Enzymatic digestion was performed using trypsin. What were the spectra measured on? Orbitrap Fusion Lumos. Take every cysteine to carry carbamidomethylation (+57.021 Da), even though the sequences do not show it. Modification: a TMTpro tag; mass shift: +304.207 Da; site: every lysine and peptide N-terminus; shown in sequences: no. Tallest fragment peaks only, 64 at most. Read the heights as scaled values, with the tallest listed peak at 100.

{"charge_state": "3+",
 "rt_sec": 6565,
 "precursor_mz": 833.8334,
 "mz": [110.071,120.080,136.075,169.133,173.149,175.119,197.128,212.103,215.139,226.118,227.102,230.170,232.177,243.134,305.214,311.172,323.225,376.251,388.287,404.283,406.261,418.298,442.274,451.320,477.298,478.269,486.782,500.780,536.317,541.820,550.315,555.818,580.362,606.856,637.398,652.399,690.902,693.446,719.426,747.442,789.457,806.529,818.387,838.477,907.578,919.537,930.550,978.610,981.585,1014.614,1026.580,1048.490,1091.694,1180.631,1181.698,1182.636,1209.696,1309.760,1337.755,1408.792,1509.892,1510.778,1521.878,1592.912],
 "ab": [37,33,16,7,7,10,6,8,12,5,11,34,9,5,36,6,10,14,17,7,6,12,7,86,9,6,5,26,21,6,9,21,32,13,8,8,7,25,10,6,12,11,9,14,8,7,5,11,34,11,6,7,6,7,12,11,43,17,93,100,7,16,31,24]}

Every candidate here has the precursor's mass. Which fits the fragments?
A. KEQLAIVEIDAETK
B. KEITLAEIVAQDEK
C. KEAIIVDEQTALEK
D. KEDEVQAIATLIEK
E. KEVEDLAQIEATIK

KEDEVQAIATLIEK, option D. Ion matches (b and y): 1 for A, 2 for B, 3 for C, 14 for D and 4 for E.

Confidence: almost certain, 99%
Fragment annotation:
1408.792	b_7
1337.755	b_6
451.320	y_1
1209.696	b_5
305.214	tag ion
981.585	b_3
580.362	y_2
1521.878	b_8
693.446	y_3
1592.912	b_9
555.818	b_4++
1309.760	a_6
838.477	b_10-H2O++
215.139	TL internal
1181.698	a_5
978.610	y_6
806.529	y_4
907.578	y_5
197.128	TL-H2O internal
1091.694	y_7
243.134	IE internal